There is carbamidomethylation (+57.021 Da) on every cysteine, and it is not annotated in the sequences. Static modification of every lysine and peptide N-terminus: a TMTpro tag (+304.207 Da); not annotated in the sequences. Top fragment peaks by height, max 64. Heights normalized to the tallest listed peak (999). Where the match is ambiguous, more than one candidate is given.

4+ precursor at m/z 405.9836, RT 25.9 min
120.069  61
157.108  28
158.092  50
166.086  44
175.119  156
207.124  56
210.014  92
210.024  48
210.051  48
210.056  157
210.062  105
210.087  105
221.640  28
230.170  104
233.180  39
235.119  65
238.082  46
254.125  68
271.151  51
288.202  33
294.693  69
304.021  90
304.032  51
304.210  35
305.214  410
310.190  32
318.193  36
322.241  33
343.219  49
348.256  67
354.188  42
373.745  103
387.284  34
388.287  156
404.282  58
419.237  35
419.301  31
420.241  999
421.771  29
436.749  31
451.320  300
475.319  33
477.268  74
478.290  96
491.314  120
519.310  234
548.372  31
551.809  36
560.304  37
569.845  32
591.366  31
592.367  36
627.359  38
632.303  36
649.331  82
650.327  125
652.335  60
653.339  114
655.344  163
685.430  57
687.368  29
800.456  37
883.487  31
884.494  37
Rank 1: DVM(+15.99)NRPHK
Assignment confidence: near certain, 99%
Precursor mass error: -0.6 ppm
Share of listed intensity explained: 42%
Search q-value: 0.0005
Protein: Bile acid-CoA:amino acid N-acyltransferase (Baat, Q63276)
Position in protein: 95-102
Taxon: Rattus norvegicus
Assignments:
  451.320 y1
  294.693 y2 2+
  685.430 y3
  343.219 y3 2+
  478.290 y5 2+
  551.809 y6 2+
  420.241 b1
  519.310 b2
  491.314 a2
  305.214 tag ion

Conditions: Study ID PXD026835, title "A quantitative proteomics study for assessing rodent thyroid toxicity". Sample organism: Rattus norvegicus. Conditions of this sample: strain: Wistar (RjHan:WI), male; material: liver; fraction: 2. Digested with trypsin. Data were collected with HCD fragmentation on Q Exactive HF.